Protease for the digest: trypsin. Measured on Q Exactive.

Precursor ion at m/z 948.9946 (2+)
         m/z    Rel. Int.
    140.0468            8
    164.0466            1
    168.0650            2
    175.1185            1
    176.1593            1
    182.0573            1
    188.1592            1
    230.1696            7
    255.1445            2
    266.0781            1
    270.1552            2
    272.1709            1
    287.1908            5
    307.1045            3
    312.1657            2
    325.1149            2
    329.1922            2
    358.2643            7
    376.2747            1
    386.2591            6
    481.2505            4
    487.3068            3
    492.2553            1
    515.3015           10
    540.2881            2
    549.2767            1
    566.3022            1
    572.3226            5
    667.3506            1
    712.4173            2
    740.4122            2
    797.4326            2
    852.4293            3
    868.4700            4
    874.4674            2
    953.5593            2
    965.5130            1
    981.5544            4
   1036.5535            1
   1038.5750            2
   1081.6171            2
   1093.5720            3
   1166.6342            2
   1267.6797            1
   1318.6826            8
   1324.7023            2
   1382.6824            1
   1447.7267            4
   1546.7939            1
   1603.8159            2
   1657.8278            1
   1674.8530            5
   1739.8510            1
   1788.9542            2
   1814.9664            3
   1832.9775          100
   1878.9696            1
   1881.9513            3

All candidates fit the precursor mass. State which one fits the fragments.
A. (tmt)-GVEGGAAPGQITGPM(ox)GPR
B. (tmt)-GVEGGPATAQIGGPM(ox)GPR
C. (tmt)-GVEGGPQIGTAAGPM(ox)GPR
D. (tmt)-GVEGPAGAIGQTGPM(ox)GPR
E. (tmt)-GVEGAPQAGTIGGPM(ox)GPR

Option D. The matched b and y ions number 12 for A, 11 for B, 10 for C, 16 for D and 12 for E.

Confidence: 0.99
Ions assigned: 175.1185 is y1; 230.1696 is whole tag; 255.1445 is y2-NH3; 272.1709 is y2; 287.1908 is b1; 312.1657 is y3-NH3; 329.1922 is y3; 358.2643 is a2; 386.2591 is b2; 487.3068 is a3; 515.3015 is b3; 566.3022 is y6-CH4SO; 572.3226 is b4; 667.3506 is y7-CH4SO; 712.4173 is a6; 740.4122 is b6; 797.4326 is b7; 852.4293 is y9-CH4SO; 868.4700 is b8; 953.5593 is a9; 965.5130 is y10-CH4SO; 981.5544 is b9; 1036.5535 is y11-CH4SO; 1038.5750 is b10; 1093.5720 is y12-CH4SO; 1166.6342 is b11; 1267.6797 is b12; 1318.6826 is y15-CH4SO; 1324.7023 is b13; 1382.6824 is y15; 1447.7267 is y16-CH4SO; 1546.7939 is y17-CH4SO